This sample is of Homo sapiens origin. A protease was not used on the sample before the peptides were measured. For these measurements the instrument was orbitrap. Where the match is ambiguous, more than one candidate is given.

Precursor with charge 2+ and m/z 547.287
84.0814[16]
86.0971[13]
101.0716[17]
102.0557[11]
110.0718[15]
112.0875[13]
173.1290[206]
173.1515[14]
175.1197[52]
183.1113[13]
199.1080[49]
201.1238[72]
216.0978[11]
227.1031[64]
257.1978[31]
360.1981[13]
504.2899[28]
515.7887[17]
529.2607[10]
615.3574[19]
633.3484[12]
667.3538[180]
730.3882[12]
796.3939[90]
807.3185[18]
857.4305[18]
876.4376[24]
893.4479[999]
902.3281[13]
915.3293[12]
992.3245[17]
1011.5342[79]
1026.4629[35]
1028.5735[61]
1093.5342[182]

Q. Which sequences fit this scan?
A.
#1 TVPEYSNKR (99%)

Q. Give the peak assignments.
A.
mz,ion
84.0814,K-NH3 immonium
102.0557,E immonium
112.0875,R-NH3 immonium
173.1290,a2
175.1197,y1
183.1113,b2-H2O
199.1080,int. PE-CO
201.1238,b2
227.1031,int. PE
504.2899,y4
667.3538,y5
796.3939,y6
893.4479,y7

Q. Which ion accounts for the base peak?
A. Peak m/z 893.4479 -> y7: the last 7 residues (PEYSNKR), charge 1+.

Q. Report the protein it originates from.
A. Nuclear factor of activated T-cells, cytoplasmic 4 (NFATC4, Q14934), residues 649 to 657.

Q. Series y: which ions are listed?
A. y1, y4, y5, y6 and y7.

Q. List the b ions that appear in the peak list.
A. b2.